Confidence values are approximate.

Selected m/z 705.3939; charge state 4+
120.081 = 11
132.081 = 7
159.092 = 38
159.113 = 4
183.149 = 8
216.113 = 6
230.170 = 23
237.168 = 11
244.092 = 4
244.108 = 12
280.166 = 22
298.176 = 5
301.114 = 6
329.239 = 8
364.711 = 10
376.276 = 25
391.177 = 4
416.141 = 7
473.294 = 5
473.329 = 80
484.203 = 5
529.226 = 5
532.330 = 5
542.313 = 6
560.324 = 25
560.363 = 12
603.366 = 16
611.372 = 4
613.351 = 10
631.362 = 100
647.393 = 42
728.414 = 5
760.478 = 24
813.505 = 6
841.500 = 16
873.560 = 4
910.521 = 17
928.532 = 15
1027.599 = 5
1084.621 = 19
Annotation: 631.362 b5; 473.329 y2; 647.393 y4; 159.092 immonium W; 560.324 b4; 376.276 y1; 760.478 y5; 230.170 tag ion; 280.166 internal PIS-H2O; 1084.621 b10; 910.521 b8-H2O; 841.500 b7; 603.366 a5; 928.532 b8; 560.363 y3; 244.108 internal GW; 120.081 immonium F; 237.168 y2²⁺; 613.351 b5-H2O; 329.239 b1; 416.141 internal DGNE; 542.313 b4-H2O; 813.505 a7; 301.114 internal GNE; 216.113 internal GW-CO; 298.176 internal PIS; 532.330 a4; 473.294 b3; 728.414 b6; 1027.599 b9; 391.177 internal GWF; 873.560 y6; 244.092 internal NE
First choice: [+229.1629]-VSGSAPISVGWFLDGNEIISSPK[+229.1629]
Est. probability: 0.99
Alternative assignments: nothing close
Monoisotopic mass: 2817.5318 Da
Backbone bonds with an ion: 15 of 22
Measured neutral mass: 2817.546 Da
Order taken from the database: S2-G3, W11-E17

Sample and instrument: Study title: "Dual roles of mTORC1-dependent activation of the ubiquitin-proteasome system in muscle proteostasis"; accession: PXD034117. Source species: Mus musculus. Proteomics of mouse muscle with chronic mTORC1 stimulation through muscle-specific Tsc1 deletion, with or without PKB/Akt stimulation, compared with controls. The study tests how mTORC1 drives ubiquitin-proteasome system stimulation and muscle atrophy. Proteolysis was carried out with trypsin. Instrument of acquisition: Q Exactive HF.